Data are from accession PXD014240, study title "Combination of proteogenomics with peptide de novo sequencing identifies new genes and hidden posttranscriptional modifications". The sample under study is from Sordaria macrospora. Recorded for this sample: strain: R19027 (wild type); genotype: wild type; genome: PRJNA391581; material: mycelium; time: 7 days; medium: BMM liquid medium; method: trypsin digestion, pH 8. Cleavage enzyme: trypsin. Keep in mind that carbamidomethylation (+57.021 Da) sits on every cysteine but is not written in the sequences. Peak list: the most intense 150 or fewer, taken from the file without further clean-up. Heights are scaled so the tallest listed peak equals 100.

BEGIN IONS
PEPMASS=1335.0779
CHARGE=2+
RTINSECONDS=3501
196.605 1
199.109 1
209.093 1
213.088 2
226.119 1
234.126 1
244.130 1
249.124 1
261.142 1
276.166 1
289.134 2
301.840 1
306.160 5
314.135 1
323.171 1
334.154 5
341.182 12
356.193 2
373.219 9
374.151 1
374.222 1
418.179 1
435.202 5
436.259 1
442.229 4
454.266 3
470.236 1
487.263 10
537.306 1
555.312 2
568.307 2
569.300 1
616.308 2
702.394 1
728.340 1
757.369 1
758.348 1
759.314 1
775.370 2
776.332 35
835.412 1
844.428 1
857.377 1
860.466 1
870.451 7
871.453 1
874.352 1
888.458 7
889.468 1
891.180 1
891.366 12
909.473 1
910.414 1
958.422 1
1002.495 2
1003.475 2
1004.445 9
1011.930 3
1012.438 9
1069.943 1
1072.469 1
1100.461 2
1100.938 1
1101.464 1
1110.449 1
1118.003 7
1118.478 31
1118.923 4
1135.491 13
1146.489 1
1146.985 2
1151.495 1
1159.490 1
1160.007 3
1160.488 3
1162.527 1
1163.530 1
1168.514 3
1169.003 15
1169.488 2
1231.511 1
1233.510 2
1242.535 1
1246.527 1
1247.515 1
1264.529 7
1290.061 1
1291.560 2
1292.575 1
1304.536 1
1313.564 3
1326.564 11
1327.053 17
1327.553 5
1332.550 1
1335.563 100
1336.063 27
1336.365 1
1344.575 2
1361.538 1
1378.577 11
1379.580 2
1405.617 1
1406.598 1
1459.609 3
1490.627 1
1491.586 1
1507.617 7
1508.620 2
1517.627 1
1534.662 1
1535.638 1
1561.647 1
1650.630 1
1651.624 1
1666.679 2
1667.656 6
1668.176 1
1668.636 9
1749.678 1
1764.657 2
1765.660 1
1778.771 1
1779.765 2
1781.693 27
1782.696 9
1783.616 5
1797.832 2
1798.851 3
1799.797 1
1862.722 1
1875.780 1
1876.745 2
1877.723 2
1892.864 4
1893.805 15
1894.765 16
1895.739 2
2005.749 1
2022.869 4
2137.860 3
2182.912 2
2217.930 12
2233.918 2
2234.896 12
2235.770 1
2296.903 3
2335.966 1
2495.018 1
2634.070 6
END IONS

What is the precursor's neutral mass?
Neutral mass: 2668.141 Da; formula: (m/z − 1.00728) × 2.

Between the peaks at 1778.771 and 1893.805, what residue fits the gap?
That is a gap of 115.034, so it matches aspartate (D) (residue mass 115.027).

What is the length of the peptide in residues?
Residues: 21.

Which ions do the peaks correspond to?
276.166 → y_2 +TR
373.219 → y_3 +P
487.263 → y_4 +N
616.308 → y_5 +E
776.332 → y_6 +C
891.366 → y_7 +D
1004.445 → y_8 +L
1135.491 → y_9 +M
1264.529 → y_10 +E
1378.577 → y_11 +N
1507.617 → y_12 +E
1667.656 → y_13 +C
1781.693 → y_14 +N
1894.765 → y_15 +L
2022.869 → y_16 +K
1011.930 → y_16++
2137.860 → y_17 +D
2335.966 → y_19 +TP
1168.514 → y_19++
334.154 → b_2 +WF
435.202 → b_3 +T
775.370 → b_6 +PDK
888.458 → b_7 +L
1002.495 → b_8 +N
1162.527 → b_9 +C
1291.560 → b_10 +E
1405.617 → b_11 +N
1534.662 → b_12 +E
1778.771 → b_14 +ML
1893.805 → b_15 +D
2182.912 → b_17 +CE
2296.903 → b_18 +N
2495.018 → b_20 +PT
356.193 → y_3-NH3
470.236 → y_4-NH3
759.314 → y_6-NH3
874.352 → y_7-NH3
1118.478 → y_9-NH3
1246.527 → y_10-H2O
1361.538 → y_11-NH3
1650.630 → y_13-NH3
1764.657 → y_14-NH3
1876.745 → y_15-H2O
1877.723 → y_15-NH3
2217.930 → y_18-NH3
1159.490 → y_19-H2O++
1160.007 → y_19-NH3++
1233.510 → y_20-NH3++
757.369 → b_6-H2O
758.348 → b_6-NH3
870.451 → b_7-H2O
1517.627 → b_12-NH3
1875.780 → b_15-H2O
306.160 → a_2
860.466 → a_7
1326.564 → p-NH3++
199.109 → int TP
213.088 → int PD
244.130 → int DK
249.124 → int FT
314.135 → int TPD
341.182 → int PDK
442.229 → int TPDK
454.266 → int PDKL
568.307 → int PDKLN
728.340 → int PDKLNC
374.222 → y_3 iso1
871.453 → b_7-H2O iso1
889.468 → b_7 iso1
1163.530 → b_9 iso1
1379.580 → y_11 iso1
1508.620 → y_12 iso1
1651.624 → y_13-NH3 iso1
1765.660 → y_14-NH3 iso1
1782.696 → y_14 iso1

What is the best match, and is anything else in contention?
WFTPDKLNCENEMLDCENPTR (99%)

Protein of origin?
Multicopper oxidase (SMACR_03042, A0A8S8ZTW7), residues 637 to 657.